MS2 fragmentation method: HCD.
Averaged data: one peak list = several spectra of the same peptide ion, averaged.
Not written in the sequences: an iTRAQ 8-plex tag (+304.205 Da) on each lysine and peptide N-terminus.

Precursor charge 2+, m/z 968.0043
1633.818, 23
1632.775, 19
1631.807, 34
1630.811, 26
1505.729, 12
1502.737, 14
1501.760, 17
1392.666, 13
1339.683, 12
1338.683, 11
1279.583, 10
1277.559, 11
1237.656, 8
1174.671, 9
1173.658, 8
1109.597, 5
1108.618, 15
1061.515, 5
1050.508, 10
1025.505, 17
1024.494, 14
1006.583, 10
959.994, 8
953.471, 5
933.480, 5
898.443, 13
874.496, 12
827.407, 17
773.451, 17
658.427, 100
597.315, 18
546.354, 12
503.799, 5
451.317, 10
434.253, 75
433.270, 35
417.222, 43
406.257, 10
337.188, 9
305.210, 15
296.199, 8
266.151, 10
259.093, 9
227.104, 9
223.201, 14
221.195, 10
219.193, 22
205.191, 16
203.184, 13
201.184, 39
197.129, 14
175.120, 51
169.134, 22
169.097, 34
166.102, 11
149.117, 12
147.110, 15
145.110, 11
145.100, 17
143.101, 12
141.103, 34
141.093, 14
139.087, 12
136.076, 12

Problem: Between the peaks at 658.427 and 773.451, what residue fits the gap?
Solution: With a residue mass of 115.027, asparagine (N) with deamidation matches the gap of 115.024.

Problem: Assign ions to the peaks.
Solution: 136.076 = immonium Y, 175.120 = y1, 305.210 = whole tag, 406.257 = a1, 434.253 = b1, 597.315 = b2, 658.427 = y6, 773.451 = y7, 827.407 = b4, 874.496 = y8, 898.443 = b5, 1061.515 = b6, 1108.618 = y10, 1237.656 = y11, 1277.559 = b8, 1338.683 = y12, 1339.683 = y12 M+1, 1501.760 = y13

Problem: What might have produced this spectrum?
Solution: EYTEAYTN(deam)ASLIVR
Match confidence: almost certain

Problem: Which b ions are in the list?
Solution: b1, b2, b4, b5, b6 and b8.

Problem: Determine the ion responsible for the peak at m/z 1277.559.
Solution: The ion b8 accounts for m/z 1277.559: the first 8 residues (EYTEAYTN), charge 1+.

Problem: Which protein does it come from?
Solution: Formate dehydrogenase-O major subunit (fdoG, P32176), residues 300 to 313.